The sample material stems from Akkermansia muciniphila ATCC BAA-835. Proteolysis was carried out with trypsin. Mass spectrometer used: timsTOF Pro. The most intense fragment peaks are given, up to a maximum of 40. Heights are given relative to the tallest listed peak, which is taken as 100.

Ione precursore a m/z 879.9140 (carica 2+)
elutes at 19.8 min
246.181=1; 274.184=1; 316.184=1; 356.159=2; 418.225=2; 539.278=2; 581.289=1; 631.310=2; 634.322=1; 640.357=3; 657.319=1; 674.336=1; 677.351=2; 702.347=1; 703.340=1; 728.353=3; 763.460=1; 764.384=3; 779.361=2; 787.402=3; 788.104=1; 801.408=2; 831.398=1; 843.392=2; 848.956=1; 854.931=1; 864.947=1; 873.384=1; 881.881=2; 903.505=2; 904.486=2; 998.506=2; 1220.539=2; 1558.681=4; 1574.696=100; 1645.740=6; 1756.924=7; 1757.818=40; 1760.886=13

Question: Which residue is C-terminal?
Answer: The residue is lysine (K).

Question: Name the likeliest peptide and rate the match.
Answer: LAPQEYVDN(deam)FYGDVK
Confidence: firm

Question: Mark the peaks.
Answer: 246.181 [y2]; 418.225 [y4]; 539.278 [b5]; 581.289 [y5]; 702.347 [b6]; 728.353 [y6]; 801.408 [b7]; 843.392 [y7]; 1220.539 [y10]; 1574.696 [y13]; 1645.740 [y14]

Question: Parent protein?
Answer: Thioredoxin domain (Amuc_0147, B2ULU7), residues 173 to 187.

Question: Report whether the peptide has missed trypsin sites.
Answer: No site was missed.

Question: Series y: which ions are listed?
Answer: y2, y4, y5, y6, y7, y10, y13 and y14.